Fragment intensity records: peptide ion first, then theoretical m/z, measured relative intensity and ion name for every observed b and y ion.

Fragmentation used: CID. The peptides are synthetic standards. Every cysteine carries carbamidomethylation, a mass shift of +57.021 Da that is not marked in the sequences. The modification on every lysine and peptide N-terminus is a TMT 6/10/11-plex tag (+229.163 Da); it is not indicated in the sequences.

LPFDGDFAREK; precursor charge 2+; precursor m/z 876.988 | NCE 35
(343.254,34.0) <b1>
(376.276,6.0) <y1>
(440.307,9.0) <b2>
(505.318,5.0) <y2>
(526.290,25.0) <y7++>
(587.375,2.0) <b3>
(624.832,2.0) <b9++>
(661.419,2.0) <y3>
(689.354,4.0) <b10++>
(702.402,100.0) <b4>
(705.864,36.0) <y10++>
(732.457,2.0) <y4>
(759.424,2.0) <b5>
(879.525,12.0) <y5>
(994.552,1.0) <y6>
(1021.519,1.0) <b7>
(1051.573,84.0) <y7>
(1092.556,1.0) <b8>
(1166.600,3.0) <y8>
(1248.657,2.0) <b9>
(1313.669,1.0) <y9>
(1377.700,4.0) <b10>
(1410.721,54.0) <y10>

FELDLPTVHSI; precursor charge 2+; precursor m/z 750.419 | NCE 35
(356.193,27.0) <y3>
(377.239,4.0) <b1>
(455.261,4.0) <y4>
(497.782,2.0) <y9++>
(506.281,11.0) <b2>
(556.309,5.0) <y5>
(562.303,16.0) <y10++>
(619.365,60.0) <b3>
(641.356,100.0) <b9++>
(653.362,22.0) <y6>
(684.872,65.0) <b10++>
(734.392,95.0) <b4>
(766.446,39.0) <y7>
(847.476,54.0) <b5>
(881.473,2.0) <y8>
(944.529,3.0) <b6>
(994.557,2.0) <y9>
(1045.577,17.0) <b7>
(1123.599,3.0) <y10>
(1144.645,66.0) <b8>

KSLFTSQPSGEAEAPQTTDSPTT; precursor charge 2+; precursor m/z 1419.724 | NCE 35
(587.428,5.0) <b1>
(674.460,2.0) <b2>
(722.320,2.0) <y7>
(787.544,9.0) <b3>
(810.953,7.0) <b11++>
(846.472,4.0) <b12++>
(910.993,19.0) <b13++>
(934.613,10.0) <b4>
(946.512,25.0) <b14++>
(947.432,39.0) <y9>
(995.038,2.0) <b15++>
(1018.469,13.0) <y10>
(1035.660,7.0) <b5>
(1059.068,15.0) <b16++>
(1109.591,9.0) <b17++>
(1122.692,9.0) <b6>
(1147.511,2.0) <y11>
(1160.115,6.0) <b18++>
(1217.629,100.0) <b19++>
(1218.548,7.0) <y12>
(1250.751,64.0) <b7>
(1261.145,38.0) <b20++>
(1309.671,4.0) <b21++>
(1347.591,2.0) <y13>
(1360.195,20.0) <b22++>
(1404.613,1.0) <y14>
(1434.836,5.0) <b9>
(1491.857,5.0) <b10>
(1588.697,19.0) <y16>
(1620.900,17.0) <b11>
(1691.937,15.0) <b12>
(1803.788,2.0) <y18>
(1820.979,43.0) <b13>
(1892.017,87.0) <b14>

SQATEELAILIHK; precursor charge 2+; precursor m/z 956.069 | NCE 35
(376.276,57.1) <y1>
(513.335,85.7) <y2>
(516.298,14.3) <b3>
(626.419,42.8) <y3>
(739.503,57.1) <y4>
(746.388,28.6) <b5>
(852.587,42.8) <y5>
(875.431,57.1) <b6>
(923.624,100.0) <y6>
(988.515,28.6) <b7>
(1036.708,42.8) <y7>
(1059.552,85.7) <b8>
(1165.751,14.3) <y8>
(1172.636,71.4) <b9>
(1285.720,57.1) <b10>
(1398.804,42.8) <b11>